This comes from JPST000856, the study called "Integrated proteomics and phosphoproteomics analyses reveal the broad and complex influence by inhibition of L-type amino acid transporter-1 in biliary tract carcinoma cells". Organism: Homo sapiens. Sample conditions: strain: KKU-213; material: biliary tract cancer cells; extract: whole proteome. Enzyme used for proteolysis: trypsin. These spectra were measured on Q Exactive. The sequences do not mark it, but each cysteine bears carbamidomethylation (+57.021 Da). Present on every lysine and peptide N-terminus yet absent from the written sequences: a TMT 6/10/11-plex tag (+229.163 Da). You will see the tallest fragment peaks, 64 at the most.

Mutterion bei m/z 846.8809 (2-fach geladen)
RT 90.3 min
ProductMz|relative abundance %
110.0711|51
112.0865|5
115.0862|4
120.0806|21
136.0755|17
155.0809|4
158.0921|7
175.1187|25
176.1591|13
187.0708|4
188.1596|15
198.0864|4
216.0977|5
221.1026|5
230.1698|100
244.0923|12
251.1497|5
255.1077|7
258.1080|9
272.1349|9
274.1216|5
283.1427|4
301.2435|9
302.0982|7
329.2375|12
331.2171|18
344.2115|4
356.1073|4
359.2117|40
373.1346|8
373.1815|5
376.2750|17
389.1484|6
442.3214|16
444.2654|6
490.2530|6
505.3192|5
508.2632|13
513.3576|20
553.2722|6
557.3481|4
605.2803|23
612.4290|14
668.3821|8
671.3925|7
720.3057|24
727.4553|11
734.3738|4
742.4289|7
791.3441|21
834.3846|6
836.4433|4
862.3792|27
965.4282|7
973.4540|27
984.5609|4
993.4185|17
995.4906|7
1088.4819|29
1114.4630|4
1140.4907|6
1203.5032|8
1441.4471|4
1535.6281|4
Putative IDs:
  EMN[Deamidated]DAAMFYTNR (99%)
Modified residues: deamidation on N3; Calculated monoisotopic mass: 1691.7486 Da; Precursor error: -0.8 ppm; Share of listed intensity explained: 62%; Bonds covered: 9 of 11; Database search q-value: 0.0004; Protein's organism: Homo sapiens; Neutral mass: 1691.747 Da; Stretches of unproven order: Y9-N11
Ion assignments: 112.09 immonium R-17, 120.08 immonium F, 136.08 immonium Y, 158.09 y1-17, 175.12 y1, 187.07 int(DA), 198.09 int(TN-18), 216.10 int(TN), 230.17 intact tag, 258.11 int(DAA), 272.13 y2-17, 274.12 int(AAM), 302.10 int(N[Deamidated]DA), 331.22 a1, 359.21 b1, 373.13 int(N[Deamidated]DAA), 373.18 y3-17, 389.15 int(DAAM), 490.25 b2, 553.27 y4, 605.28 b3, 720.31 b4, 791.34 b5, 834.38 a6, 862.38 b6, 965.43 a7, 973.45 y8, 993.42 b7, 1088.48 y9, 1140.49 b8, 1203.50 y10